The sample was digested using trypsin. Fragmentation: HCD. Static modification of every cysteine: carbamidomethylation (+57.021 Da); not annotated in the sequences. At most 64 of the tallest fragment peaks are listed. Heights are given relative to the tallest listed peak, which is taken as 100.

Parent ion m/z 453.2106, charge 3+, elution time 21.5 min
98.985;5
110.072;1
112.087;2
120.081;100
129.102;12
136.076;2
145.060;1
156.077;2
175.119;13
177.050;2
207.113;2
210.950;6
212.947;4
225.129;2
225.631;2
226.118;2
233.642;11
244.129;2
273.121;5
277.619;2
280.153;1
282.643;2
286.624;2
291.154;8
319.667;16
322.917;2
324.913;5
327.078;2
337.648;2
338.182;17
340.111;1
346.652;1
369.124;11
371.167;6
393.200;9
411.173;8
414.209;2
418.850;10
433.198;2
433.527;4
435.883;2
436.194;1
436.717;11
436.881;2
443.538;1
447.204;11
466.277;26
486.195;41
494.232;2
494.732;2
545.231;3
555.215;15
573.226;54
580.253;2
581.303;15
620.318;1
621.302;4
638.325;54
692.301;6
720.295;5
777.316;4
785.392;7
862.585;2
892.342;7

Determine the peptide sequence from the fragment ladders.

From precursor m/z 453.2106 and charge 3+, the neutral mass comes to 1356.610 Da.

y ladder, starting at 19.018 for water plus a proton, read from the C-terminus:
y1 175.119: +156.101 = R
y2 338.182: +163.063 = Y
y3 466.277: +128.095 = K
y4 581.303: +115.026 = D
y5 638.325: +57.022 = G
y6 785.392: +147.067 = F
From the end of the y ladder to the whole peptide (MH+): 572.23 = a gap (residues unknown)

b series, read from the N-terminus, starting from a proton (1.007):
b 371.167: +370.160 = a gap (residues unknown)
b 486.195: +115.028 = D
b 573.226: +87.031 = S
b 720.295: +147.069 = F
b 777.316: +57.021 = G
b 892.342: +115.026 = D
Remainder from the last b ion to MH+ minus water: 447.26 = a gap (residues unknown)

Combined: (370.160 Da)DSFGDKYR. These steps give only the mass of each gap.

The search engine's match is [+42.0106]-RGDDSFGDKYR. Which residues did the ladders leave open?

370.160 = [+42.0106]-RGD (calculated 370.160)
Its calculated mass is 1356.606 Da, and the precursor gives 1356.610.

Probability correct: 0.99
Fragment matches: imm R-NH3 at 112.087; imm F at 120.081; imm Y at 136.076; y1 at 175.119; y3-NH3(2+) at 225.129; y3(2+) at 233.642; internal-DK at 244.129; y4-NH3(2+) at 282.643; y4(2+) at 291.154; y5(2+) at 319.667; y2 at 338.182; b3 at 371.167; y6(2+) at 393.200; y7(2+) at 436.717; prec-H2O(3+) at 447.204; y3 at 466.277; b4 at 486.195; y8(2+) at 494.232; y8(2+) isotope at 494.732; a5 at 545.231; b5-H2O at 555.215; b5 at 573.226; y10(2+) at 580.253; y4 at 581.303; y5-H2O at 620.318; y5-NH3 at 621.302; y5 at 638.325; a6 at 692.301; b6 at 720.295; b7 at 777.316; y6 at 785.392; b8 at 892.342